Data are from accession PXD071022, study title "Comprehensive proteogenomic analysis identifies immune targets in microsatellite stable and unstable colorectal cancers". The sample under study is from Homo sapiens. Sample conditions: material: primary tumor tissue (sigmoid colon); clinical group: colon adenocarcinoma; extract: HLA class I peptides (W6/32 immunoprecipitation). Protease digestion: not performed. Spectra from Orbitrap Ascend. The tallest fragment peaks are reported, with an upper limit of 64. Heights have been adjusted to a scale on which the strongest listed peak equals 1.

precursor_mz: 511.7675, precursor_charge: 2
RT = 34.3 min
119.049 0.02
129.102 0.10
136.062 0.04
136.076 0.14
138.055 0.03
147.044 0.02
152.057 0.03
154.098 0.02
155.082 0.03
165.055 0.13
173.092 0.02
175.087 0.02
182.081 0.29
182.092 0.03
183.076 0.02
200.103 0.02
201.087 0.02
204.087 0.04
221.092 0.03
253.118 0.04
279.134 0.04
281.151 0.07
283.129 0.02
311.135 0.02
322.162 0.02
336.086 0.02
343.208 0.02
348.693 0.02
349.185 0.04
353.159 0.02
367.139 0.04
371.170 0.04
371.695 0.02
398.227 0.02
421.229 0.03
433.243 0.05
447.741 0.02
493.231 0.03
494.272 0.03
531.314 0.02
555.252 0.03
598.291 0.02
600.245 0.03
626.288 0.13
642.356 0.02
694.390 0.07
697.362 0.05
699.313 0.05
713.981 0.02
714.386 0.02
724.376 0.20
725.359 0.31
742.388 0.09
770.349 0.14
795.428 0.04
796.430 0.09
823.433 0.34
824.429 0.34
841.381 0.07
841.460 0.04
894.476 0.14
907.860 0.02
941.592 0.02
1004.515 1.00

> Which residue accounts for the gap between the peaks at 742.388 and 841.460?
A residue mass of 99.068, that of valine (V), matches the observed gap of 99.072.

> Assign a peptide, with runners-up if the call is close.
QAESRAVVY
Confidence: 99%

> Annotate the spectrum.
mz,ion
824.429,b8-NH3
823.433,y7
725.359,b7-NH3
182.081,y1
724.376,b7-H2O
894.476,y8
136.076,imm(Y)
626.288,b6-NH3
742.388,b7
694.390,y6
281.151,y2
433.243,y4-H2O
841.460,b8
421.229,b8 2+
555.252,b5-NH3
182.092,b2-H2O
173.092,AE-CO internal
714.386,a7
201.087,AE internal
200.103,b2
322.162,b6 2+
183.076,b2-NH3
447.741,y8 2+
311.135,b3-H2O
371.695,b7 2+

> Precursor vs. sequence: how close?
The error is +1.2 ppm relative to the theoretical m/z of 511.7669.

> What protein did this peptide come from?
Trafficking protein particle complex subunit 10 (TRAPPC10, P48553), residues 834 to 842.

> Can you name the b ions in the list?
b2, b6, b7 and b8.